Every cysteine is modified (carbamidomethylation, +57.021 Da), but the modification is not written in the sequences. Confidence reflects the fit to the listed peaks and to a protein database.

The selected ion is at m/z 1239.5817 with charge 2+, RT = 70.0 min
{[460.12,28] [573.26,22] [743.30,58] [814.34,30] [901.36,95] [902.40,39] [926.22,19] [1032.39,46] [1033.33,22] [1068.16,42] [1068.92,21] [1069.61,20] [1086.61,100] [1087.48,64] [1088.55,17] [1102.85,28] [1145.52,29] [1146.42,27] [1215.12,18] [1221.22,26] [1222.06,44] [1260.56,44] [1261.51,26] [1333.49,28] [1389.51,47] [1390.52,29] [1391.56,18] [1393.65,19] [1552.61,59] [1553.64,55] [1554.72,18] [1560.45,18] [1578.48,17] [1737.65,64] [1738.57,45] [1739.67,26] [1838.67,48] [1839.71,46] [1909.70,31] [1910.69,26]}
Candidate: YGYNAATGQYEDLMSAGIIDPTK (firm)
Modified residues: none | Elemental formula: C109H164N26O38S | Error: +2.7 ppm | Bonds covered: 13 of 22 | Order not shown by the fragments: Y1-A5, G8-Q9, G17-I18, D20-K23
Fragment ions: y9 (901.36); y16 (1737.65); y14 (1552.61); y7 (743.30); y14 isotope (1553.64); y17 (1838.67); y13 (1389.51); y17 isotope (1839.71); y10 (1032.39); y16 isotope (1738.57); y12 (1260.56); y9 isotope (902.40); y18 (1909.70); y8 (814.34); y11 (1145.52); y13 isotope (1390.52); y4 (460.12); b12 (1333.49); y18 isotope (1910.69); y12 isotope (1261.51); y10 isotope (1033.33); y5 (573.26); b9 (926.22); b14-NH3 (1560.45)

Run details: The enzyme used for digestion was trypsin. Acquired with CID fragmentation. Fragment m/z values are accurate only to about 0.5.